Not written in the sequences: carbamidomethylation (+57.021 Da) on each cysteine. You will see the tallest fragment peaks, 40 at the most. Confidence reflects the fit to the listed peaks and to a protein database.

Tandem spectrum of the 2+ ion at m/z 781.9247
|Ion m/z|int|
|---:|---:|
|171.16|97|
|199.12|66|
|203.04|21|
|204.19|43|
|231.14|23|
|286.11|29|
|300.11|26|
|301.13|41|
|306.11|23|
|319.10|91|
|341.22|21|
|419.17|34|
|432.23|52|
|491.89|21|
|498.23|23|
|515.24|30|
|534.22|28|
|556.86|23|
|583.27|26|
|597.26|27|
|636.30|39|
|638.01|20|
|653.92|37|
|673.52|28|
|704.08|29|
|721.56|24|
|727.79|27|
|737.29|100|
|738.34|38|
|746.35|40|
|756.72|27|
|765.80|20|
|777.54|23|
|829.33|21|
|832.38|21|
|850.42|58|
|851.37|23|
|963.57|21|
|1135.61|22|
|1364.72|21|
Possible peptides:
#1 VVTEGNLITGFIN(deam)GK | very strong
Mods: deamidation on N13; Molecular formula: C70H115N17O23; Calculated monoisotopic mass: 1561.8352 Da; Precursor error: -0.2 ppm; Cleavages seen: 9 of 14; Taxon: Trichodesmium erythraeum; Stretches of unproven order: E4-N6, G10-F11, G14-K15
Interpreted peaks:
204.19: y2
319.10: y3
432.23: y4
636.30: y6
737.29: y7
850.42: y8
963.57: y9
1364.72: y13
199.12: b2
300.11: b3
301.13: y3-H2O
832.38: y8-H2O
583.27: b6-NH3
171.16: a2
738.34: y7 M+1
851.37: y8 M+1

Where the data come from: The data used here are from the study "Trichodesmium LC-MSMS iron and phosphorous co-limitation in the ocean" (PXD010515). Sampled organism(s): Trichodesmium erythraeum IMS101. Experimental condition: strain: IMS101. enzyme=trypsin. The mass spectrometer used for acquisition was Orbitrap Fusion. Low-resolution MS/MS; allow 0.5 m/z on fragment masses.